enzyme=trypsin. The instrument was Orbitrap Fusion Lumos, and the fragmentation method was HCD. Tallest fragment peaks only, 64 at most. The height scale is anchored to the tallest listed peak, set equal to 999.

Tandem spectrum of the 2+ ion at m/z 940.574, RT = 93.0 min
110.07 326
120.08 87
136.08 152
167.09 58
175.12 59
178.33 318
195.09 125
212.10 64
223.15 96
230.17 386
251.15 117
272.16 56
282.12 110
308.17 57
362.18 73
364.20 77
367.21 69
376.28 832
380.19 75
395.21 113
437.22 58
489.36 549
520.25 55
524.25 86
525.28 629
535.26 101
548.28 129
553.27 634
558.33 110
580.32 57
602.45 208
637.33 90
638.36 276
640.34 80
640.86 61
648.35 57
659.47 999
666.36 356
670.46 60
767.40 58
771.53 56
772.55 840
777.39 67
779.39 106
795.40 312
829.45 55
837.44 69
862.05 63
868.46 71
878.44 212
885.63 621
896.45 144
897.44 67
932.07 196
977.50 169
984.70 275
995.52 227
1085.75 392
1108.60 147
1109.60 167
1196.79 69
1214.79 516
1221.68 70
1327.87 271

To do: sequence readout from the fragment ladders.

With m/z 940.574 and charge 2+, the precursor has a neutral mass of 1879.133 Da.

y series (read from the C-terminus; start 19.018, water plus a proton):
y1 376.28: +357.26 = K(+229.16)
y2 489.36: +113.08 = L/I
y3 602.45: +113.09 = L/I
y4 659.47: +57.02 = G
y5 772.55: +113.08 = L/I
y6 885.63: +113.08 = L/I
y7 984.70: +99.07 = V
y8 1085.75: +101.05 = T
y9 1214.79: +129.04 = E
y10 1327.87: +113.08 = L/I
The whole peptide (MH+) lies 552.27 above the last y ion, matching a gap, not read here

b-ion ladder, read starting at the N-terminus, from a single proton (1.007):
b(n) 272.16: +271.15 = a gap, not read here
b(n) 553.27: +281.11 = a gap, not read here
b(n) 666.36: +113.09 = L/I
b(n) 795.40: +129.04 = E
b(n) 896.45: +101.05 = T
b(n) 995.52: +99.07 = V
b(n) 1108.60: +113.08 = L/I
b(n) 1221.68: +113.08 = L/I

These singly charged ions give only part of the sequence: [271.15][281.11]LETVLLGLLK[+229.1629]. L is written for L/I.

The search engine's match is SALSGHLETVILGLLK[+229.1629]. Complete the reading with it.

SAL accounts for the 271.15 gap (calc. 271.153).
SGH accounts for the 281.11 gap (calc. 281.112).
Whole peptide: calculated 1879.135 Da, measured 1879.133.

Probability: 99%
Peak identities:
  376.28 y1
  489.36 y2
  602.45 y3
  659.47 y4
  772.55 y5
  885.63 y6
  984.70 y7
  1085.75 y8
  1214.79 y9
  1327.87 y10
  272.16 b3
  553.27 b6
  666.36 b7
  795.40 b8
  896.45 b9
  995.52 b10
  1108.60 b11
  1221.68 b12
  1196.79 y9-H2O
  535.26 b6-H2O
  648.35 b7-H2O
  777.39 b8-H2O
  878.44 b9-H2O
  977.50 b10-H2O
  525.28 a6
  638.36 a7
  868.46 a9
  167.09 int. GH-CO
  195.09 int. GH
  223.15 int. HL-CO
  251.15 int. HL
  282.12 int. SGH
  308.17 int. GHL
  362.18 int. HLE-H2O
  380.19 int. HLE
  395.21 int. LSGH
  110.07 imm. H
  230.17 cleaved tag
  1109.60 b11 iso1